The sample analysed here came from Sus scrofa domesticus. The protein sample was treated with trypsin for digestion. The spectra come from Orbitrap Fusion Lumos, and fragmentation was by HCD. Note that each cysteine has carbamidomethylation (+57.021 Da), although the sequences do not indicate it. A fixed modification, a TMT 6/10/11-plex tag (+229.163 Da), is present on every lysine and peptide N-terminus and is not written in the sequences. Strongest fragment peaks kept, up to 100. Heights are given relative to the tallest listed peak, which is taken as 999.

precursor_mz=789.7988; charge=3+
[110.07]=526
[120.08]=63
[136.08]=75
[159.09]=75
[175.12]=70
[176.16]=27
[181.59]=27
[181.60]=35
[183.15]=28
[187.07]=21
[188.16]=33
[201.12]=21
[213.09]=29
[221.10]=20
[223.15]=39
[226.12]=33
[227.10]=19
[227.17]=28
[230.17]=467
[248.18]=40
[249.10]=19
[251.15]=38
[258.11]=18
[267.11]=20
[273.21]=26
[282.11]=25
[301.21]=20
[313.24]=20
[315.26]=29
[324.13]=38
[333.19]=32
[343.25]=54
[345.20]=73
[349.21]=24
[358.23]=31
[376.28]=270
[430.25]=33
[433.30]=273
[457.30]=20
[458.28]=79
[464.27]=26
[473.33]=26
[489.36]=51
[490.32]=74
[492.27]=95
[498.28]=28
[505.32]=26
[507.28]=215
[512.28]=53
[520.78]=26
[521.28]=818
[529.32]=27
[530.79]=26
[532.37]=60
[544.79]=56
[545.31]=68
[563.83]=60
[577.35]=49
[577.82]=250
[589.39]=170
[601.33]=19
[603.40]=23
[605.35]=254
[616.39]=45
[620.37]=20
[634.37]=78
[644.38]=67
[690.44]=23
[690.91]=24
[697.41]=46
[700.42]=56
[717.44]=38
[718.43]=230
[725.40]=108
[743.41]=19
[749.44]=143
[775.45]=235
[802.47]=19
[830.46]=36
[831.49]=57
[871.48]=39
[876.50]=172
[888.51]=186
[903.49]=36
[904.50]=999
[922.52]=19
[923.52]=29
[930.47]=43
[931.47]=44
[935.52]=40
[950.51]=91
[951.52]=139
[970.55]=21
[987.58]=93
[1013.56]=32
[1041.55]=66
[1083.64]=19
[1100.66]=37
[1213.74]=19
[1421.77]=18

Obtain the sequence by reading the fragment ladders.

The precursor m/z of 789.7988 at charge 3+ translates to a neutral mass of 2366.375 Da.

We read the y series from the C-terminus, starting from water plus a proton (19.018):
y1 376.28: +357.26 = K(+229.16)
y2 433.30: +57.02 = G
y3 532.37: +99.07 = V
y4 589.39: +57.02 = G
y5 717.44: +128.05 = Q
y6 831.49: +114.05 = N
y7 888.51: +57.02 = G
y8 987.58: +99.07 = V
y9 1100.66: +113.08 = L/I
y10 1213.74: +113.08 = L/I
Intact peptide (MH+) less the final y ion: 1153.64 = residues left unassigned

b ions read from the N-terminal end; the starting point is a proton (1.007):
b1 345.20: +344.19 = D with the terminal +229.16
b2 492.27: +147.07 = F
b3 605.35: +113.08 = L/I
b4 718.43: +113.08 = L/I
b5 775.45: +57.02 = G
b6 904.50: +129.05 = E
b7 1041.55: +137.05 = H

Given the precursor mass, the b ion at 1041.55 and the y ion at 1213.74 break bonds that are 113.10 apart: L/I

We match the spectrum to DFLLGEHLLLVGNQGVGK, calculated mass 2366.373 Da. The steps do not tell L from I, so the letters chosen there are not shown by the ladders.

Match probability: 0.99
Ion assignments:
110.07 immonium H
120.08 immonium F
187.07 GE internal
223.15 HL-28 internal
227.17 LL internal
230.17 cleaved tag
249.10 EH-18 internal
251.15 HL internal
267.11 EH internal
324.13 GEH internal
345.20 b1
376.28 y1
433.30 y2
464.27 a2
492.27 b2
512.28 b7-18^2
521.28 b7^2
532.37 y3
577.35 a3
577.82 b8^2
589.39 y4
605.35 b3
634.37 b9^2
690.44 a4
690.91 b10^2
700.42 b4-18
717.44 y5
718.43 b4
775.45 b5
831.49 y6
871.48 y7-17
876.50 a6
888.51 y7
904.50 b6
970.55 y8-17
987.58 y8
1013.56 a7
1041.55 b7
1083.64 y9-17
1100.66 y9
1213.74 y10
Probably co-isolated: IDSVWPFEK (2+), giving b2 458.28, y2 505.32, b3 545.31, b4 644.38, y4 749.44, b5 830.46, y5 935.52